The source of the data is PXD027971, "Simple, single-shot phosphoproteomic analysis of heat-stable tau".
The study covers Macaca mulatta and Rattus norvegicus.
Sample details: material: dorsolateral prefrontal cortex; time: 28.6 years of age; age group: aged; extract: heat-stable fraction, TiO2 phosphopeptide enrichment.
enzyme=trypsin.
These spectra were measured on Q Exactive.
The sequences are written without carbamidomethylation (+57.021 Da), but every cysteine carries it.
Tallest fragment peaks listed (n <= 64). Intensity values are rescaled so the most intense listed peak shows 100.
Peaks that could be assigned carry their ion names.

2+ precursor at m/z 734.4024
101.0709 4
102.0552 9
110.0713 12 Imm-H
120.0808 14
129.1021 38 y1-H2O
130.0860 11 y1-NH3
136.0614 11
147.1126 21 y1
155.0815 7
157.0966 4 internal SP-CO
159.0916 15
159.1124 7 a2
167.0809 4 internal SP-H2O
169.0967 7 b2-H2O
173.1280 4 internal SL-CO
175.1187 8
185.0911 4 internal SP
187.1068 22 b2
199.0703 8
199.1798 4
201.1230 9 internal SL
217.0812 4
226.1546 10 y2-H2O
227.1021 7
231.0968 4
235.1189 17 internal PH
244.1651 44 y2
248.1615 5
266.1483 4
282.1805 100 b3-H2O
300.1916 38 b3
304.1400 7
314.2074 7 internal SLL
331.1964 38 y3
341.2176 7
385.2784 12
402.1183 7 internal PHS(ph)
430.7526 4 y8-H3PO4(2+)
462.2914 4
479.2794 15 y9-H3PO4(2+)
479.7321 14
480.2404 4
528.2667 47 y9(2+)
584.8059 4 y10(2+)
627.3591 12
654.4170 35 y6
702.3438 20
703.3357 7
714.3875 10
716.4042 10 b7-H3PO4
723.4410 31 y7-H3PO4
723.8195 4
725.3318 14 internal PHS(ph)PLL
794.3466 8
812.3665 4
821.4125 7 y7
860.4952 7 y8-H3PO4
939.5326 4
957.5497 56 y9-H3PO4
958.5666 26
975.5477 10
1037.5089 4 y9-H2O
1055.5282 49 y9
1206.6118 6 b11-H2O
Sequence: VSLLPHS(ph)PLLSPK, 99%
Formula: C65H111N16O20P
Error: +0.3 ppm
Cleavages seen: 8 of 12
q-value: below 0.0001
Species: Macaca mulatta
Neutral mass: 1466.790 Da